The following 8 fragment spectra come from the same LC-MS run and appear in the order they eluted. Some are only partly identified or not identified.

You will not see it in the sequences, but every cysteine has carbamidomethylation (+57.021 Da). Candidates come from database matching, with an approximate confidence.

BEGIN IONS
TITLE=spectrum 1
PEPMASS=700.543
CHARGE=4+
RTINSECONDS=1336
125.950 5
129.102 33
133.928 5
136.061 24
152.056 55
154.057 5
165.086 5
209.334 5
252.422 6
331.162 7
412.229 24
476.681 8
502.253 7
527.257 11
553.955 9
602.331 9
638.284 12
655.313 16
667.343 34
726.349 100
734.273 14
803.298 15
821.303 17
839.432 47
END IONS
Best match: KSDGACDSPSSDKENS[+79.9663]SQIAQDHQK (outside chance, 25%); else KSDGACDSPSS[+79.9663]DKENSSQIAQDHQK (outside chance, 20%); else KSDGACDSPS[+79.9663]SDKENSSQIAQDHQK (outside chance, 15%); else KSDGACDSPSSDKENSS[+79.9663]QIAQDHQK (outside chance, 15%)
Identified fragments, taking the likeliest candidate: y3 at 412.229, y4 at 527.257, y5 at 655.313, y6 at 726.349, y7 at 839.432, b3 at 331.162, b7 at 734.273, b8 at 821.303, y1-H2O at 129.102, y5-NH3 at 638.284, b8-H2O at 803.298

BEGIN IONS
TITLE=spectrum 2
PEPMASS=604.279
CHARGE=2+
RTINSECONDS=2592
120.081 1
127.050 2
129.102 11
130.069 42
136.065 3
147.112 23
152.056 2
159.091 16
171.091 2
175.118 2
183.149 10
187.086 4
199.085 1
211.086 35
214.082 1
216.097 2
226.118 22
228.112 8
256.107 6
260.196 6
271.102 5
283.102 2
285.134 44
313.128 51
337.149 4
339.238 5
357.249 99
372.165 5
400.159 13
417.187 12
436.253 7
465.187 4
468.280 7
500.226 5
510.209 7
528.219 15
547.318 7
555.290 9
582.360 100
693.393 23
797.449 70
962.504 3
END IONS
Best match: GS[+79.9663]WSQPQPLK (secure, 99%)
Calculated mass: 1206.5434 Da
Matched intensity: 69%
Organism: Homo sapiens
Identified fragments: y1 at 147.112, y2 at 260.196, y3 at 357.249, y5 at 582.360, y7 at 797.449, y1-H2O at 129.102, y3-H2O at 339.238, y4-NH3 at 468.280, y6-NH3 at 693.393, b2-H3PO4 at 127.050, b3-H3PO4 at 313.128, b4-H3PO4 at 400.159, b5-H3PO4 at 528.219, parent-H3PO4^2+ at 555.290, internal SQ at 216.097, internal QP at 226.118, internal PQPL at 436.253, immonium W at 159.091

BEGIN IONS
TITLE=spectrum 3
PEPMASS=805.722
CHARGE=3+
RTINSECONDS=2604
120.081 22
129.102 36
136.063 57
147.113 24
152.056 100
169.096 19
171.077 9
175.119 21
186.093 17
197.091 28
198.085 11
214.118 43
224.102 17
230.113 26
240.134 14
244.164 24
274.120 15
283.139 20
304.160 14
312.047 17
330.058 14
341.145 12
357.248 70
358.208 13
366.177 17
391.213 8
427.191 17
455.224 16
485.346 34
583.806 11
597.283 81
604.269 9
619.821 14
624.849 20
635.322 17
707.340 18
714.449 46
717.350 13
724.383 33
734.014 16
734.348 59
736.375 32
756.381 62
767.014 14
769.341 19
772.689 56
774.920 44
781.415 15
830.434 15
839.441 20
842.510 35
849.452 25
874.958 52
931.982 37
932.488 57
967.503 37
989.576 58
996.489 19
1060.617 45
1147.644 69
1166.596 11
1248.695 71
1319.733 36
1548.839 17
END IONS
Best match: VNS[+79.9663]TANAETQATSAFQTQKPLK (probable, 90%); else VNST[+79.9663]ANAETQATSAFQTQKPLK (outside chance, 10%)
Calculated mass: 2414.1479 Da
Matched intensity: 53%
Organism: Homo sapiens
Identified fragments, taking the likeliest candidate: y1 at 147.113, y3 at 357.248, y4 at 485.346, y6 at 714.449, y7 at 842.510, y8 at 989.576, y9 at 1060.617, y10 at 1147.644, y11 at 1248.695, y11^2+ at 624.849, y12 at 1319.733, y14 at 1548.839, y14^2+ at 774.920, y15^2+ at 839.441, y16^2+ at 874.958, y17^2+ at 931.982, y18^2+ at 967.503, b2 at 214.118, y1-H2O at 129.102, y15-H2O^2+ at 830.434, b2-NH3 at 197.091, b3-H3PO4 at 283.139, b5-H3PO4 at 455.224, b8-H3PO4 at 769.341, internal TQ at 230.113, internal TQK at 358.208, immonium F at 120.081, y17^2+ M+1 at 932.488

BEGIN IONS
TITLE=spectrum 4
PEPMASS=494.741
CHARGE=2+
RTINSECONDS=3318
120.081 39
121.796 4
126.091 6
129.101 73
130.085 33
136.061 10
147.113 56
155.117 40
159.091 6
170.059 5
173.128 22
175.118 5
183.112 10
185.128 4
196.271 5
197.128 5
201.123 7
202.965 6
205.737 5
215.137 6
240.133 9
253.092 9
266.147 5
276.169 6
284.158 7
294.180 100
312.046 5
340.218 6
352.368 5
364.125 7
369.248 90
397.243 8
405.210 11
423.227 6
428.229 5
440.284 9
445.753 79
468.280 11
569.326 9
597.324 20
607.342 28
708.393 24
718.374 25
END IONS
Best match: S[+79.9663]LTIAEFK (secure, 99%)
Calculated mass: 987.4678 Da
Matched intensity: 65%
Organism: Homo sapiens
Identified fragments: y1 at 147.113, y2 at 294.180, y3 at 423.227, y5 at 607.342, y6 at 708.393, y1-H2O at 129.101, y1-NH3 at 130.085, y2-H2O at 276.169, y3-H2O at 405.210, b2-H3PO4 at 183.112, b3-H3PO4 at 284.158, b3-H2O at 364.125, b4-H3PO4 at 397.243, b5-H3PO4 at 468.280, b6-H3PO4 at 597.324, a2 at 253.092, parent-H3PO4^2+ at 445.753, internal IA at 185.128, internal LT-H2O at 197.128, internal LT at 215.137, immonium F at 120.081

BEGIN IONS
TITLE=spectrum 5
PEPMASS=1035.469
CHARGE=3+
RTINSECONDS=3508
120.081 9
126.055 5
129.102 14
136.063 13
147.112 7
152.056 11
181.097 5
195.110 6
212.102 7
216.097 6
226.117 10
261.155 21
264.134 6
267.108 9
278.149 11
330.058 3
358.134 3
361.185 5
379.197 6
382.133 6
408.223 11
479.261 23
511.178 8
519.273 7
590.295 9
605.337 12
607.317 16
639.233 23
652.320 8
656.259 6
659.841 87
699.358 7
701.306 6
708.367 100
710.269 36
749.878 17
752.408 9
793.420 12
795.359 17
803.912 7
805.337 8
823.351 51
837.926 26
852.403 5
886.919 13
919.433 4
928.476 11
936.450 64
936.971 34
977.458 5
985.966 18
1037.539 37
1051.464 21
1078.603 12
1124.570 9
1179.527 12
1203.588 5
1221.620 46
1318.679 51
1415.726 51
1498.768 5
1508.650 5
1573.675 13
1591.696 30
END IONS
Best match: HEDEQALLDQNSQT[+79.9663]PPPSPFSVQAFNK (favoured, 70%); else HEDEQALLDQNS[+79.9663]QTPPPSPFSVQAFNK (outside chance, 30%)
Organism: Homo sapiens
Identified fragments, taking the likeliest candidate: y1 at 147.112, y2 at 261.155, y3 at 408.223, y4 at 479.261, y5 at 607.317, y7 at 793.420, y9 at 1037.539, y9^2+ at 519.273, y10 at 1124.570, y11 at 1221.620, y12 at 1318.679, y12^2+ at 659.841, y13 at 1415.726, y13^2+ at 708.367, b2 at 267.108, b3 at 382.133, b4 at 511.178, b5 at 639.233, b6 at 710.269, b7 at 823.351, b9 at 1051.464, b10 at 1179.527, b13 at 1508.650, y1-H2O at 129.102, y5-NH3 at 590.295, y13-H2O^2+ at 699.358, y14-H3PO4 at 1498.768, y14-H3PO4^2+ at 749.878, b7-H2O at 805.337, b14-H3PO4 at 1591.696, a7 at 795.359, internal PP at 195.110, internal SQ at 216.097, internal DQN at 358.134, internal PPPS at 379.197, immonium F at 120.081

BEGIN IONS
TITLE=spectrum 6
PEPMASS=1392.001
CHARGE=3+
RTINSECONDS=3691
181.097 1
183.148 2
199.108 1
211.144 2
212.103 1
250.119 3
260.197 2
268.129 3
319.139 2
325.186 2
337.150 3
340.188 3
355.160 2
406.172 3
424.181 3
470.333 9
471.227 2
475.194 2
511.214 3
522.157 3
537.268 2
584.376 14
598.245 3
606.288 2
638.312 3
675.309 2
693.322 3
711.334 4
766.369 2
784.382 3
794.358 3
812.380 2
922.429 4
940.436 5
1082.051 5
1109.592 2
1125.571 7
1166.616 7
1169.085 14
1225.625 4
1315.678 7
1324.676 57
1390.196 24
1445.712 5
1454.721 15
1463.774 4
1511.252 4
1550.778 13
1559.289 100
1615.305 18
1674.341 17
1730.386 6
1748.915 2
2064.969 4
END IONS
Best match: SSS[+79.9663]PTSSLTQPIEMPTLSSSPTEERPTVGPGQQDNPLLK (uncertain, 55%); else SS[+79.9663]SPTSSLTQPIEMPTLSSSPTEERPTVGPGQQDNPLLK (outside chance, 15%); else S[+79.9663]SSPTSSLTQPIEMPTLSSSPTEERPTVGPGQQDNPLLK (outside chance, 10%)
Identified fragments, taking the likeliest candidate: y2 at 260.197, y4 at 470.333, y5 at 584.376, y10 at 1109.592, y11 at 1166.616, y14 at 1463.774, y16 at 1748.915, y20^2+ at 1082.051, y21^2+ at 1125.571, y22^2+ at 1169.085, y23^2+ at 1225.625, y25^2+ at 1324.676, y26^2+ at 1390.196, y27^2+ at 1454.721, y28^2+ at 1511.252, y31^2+ at 1674.341, y25-H2O^2+ at 1315.678, y27-H2O^2+ at 1445.712, y29-H2O^2+ at 1550.778, y30-NH3^2+ at 1615.305, b5-H2O at 522.157, internal PT-H2O at 181.097, internal PI-CO at 183.148, internal PT at 199.108, internal PI at 211.144, internal NP at 212.103, internal NPL at 325.186, internal PIE at 340.188, internal PIEM at 471.227

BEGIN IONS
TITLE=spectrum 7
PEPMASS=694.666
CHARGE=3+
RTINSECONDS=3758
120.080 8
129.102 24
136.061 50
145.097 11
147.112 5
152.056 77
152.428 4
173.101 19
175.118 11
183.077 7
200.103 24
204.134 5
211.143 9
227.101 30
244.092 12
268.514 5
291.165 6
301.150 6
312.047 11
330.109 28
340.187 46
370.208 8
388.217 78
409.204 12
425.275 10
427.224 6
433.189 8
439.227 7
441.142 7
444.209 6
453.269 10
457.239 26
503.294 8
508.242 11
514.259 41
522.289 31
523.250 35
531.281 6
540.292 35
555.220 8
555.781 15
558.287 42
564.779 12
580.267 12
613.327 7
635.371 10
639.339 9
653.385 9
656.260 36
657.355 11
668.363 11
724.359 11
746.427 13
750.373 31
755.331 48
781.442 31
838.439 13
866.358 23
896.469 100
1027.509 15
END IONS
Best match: IPEISIQDMTAQVTS[+79.9663]PSGK (secure, 98%)
Calculated mass: 2080.9752 Da
Matched intensity: 57%
Organism: Homo sapiens
Identified fragments: y1 at 147.112, y2 at 204.134, y3 at 291.165, y4 at 388.217, y5 at 555.220, y6 at 656.260, y7 at 755.331, b2 at 211.143, b3 at 340.187, b4 at 453.269, b6 at 653.385, b7 at 781.442, b8 at 896.469, b9 at 1027.509, y1-H2O at 129.102, y4-H2O at 370.208, y5-H3PO4 at 457.239, y6-H3PO4 at 558.287, y7-H3PO4 at 657.355, y8-NH3 at 866.358, y8-H2O^2+ at 433.189, b5-H2O at 522.289, b6-H2O at 635.371, a4 at 425.275, internal AQ at 200.103, internal PE at 227.101, internal QD at 244.092, internal TAQ at 301.150, internal SIQD at 444.209, internal PEISIQ at 668.363

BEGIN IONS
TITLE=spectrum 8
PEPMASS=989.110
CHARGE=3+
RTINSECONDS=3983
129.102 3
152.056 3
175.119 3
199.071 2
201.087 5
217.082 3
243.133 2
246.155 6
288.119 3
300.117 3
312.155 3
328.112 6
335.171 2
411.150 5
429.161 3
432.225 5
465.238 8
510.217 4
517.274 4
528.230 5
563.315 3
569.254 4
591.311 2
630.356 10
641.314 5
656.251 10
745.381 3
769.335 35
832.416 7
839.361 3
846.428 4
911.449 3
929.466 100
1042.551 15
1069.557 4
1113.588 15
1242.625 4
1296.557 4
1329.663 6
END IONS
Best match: AEAES[+79.9663]DALPDDTVIESEALPSDIAAEAR (probable, 95%)
Calculated mass: 2964.3125 Da
Matched intensity: 86%
Organism: Homo sapiens
Identified fragments: y1 at 175.119, y2 at 246.155, y5 at 517.274, y6 at 630.356, y7 at 745.381, y8 at 832.416, y9 at 929.466, y9^2+ at 465.238, y10 at 1042.551, y11 at 1113.588, y12 at 1242.625, y13 at 1329.663, b2 at 201.087, y9-H2O at 911.449, b7-H3PO4 at 656.251, b8-H3PO4 at 769.335, b13-H3PO4 at 1296.557, internal DT-H2O at 199.071, internal DT at 217.082, internal IE at 243.133, internal SEA at 288.119, internal PSD at 300.117, internal PDD at 328.112, internal PDDT at 429.161, internal PDDTV at 528.230, internal PDDTVI at 641.314

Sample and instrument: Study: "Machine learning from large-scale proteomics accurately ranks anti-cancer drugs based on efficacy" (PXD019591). Source organism: Homo sapiens. Protein cleavage by trypsin. Analysis was carried out on Q Exactive Plus.